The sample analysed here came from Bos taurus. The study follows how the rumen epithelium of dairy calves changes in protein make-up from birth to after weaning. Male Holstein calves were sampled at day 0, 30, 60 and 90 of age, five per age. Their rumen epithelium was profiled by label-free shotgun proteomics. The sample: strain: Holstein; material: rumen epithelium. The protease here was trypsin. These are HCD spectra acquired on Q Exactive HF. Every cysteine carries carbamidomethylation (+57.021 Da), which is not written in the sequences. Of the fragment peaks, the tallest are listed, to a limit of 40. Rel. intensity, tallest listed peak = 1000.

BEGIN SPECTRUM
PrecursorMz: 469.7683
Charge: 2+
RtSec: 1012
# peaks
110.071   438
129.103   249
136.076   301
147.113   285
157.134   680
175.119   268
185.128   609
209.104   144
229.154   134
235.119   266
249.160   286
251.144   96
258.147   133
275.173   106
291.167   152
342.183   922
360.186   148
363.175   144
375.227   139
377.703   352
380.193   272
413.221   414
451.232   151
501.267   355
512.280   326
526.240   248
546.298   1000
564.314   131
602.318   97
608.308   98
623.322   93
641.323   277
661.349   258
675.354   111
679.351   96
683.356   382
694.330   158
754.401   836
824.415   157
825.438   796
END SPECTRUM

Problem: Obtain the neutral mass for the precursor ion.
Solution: Evaluating 2 × (m/z − 1.00728) gives 937.522 Da.

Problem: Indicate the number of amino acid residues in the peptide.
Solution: Peptide length = 8 residues.

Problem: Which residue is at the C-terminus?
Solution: Residue: lysine (K).

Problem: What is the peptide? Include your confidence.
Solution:
- IAIEHLDK, probability 0.99

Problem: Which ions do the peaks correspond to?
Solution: imm H 110.071 | y1-H2O+ 129.103 | y1+ 147.113 | a2+ 157.134 | b2+ 185.128 | y3+ 375.227 | y6++ 377.703 | int IEH 380.193 | y7++ 413.221 | y4+ 512.280 | b5-H2O+ 546.298 | b5+ 564.314 | y5-H2O+ 623.322 | y5+ 641.323 | y6+ 754.401 | y7+ 825.438
Another precursor seems to contribute: PHQYPALTPEQK, charge 3, m/z 470.25; its peaks: b2+ 235.119 | b3+ 363.175 | y4+ 501.267 | b4+ 526.240 | b6+ 694.330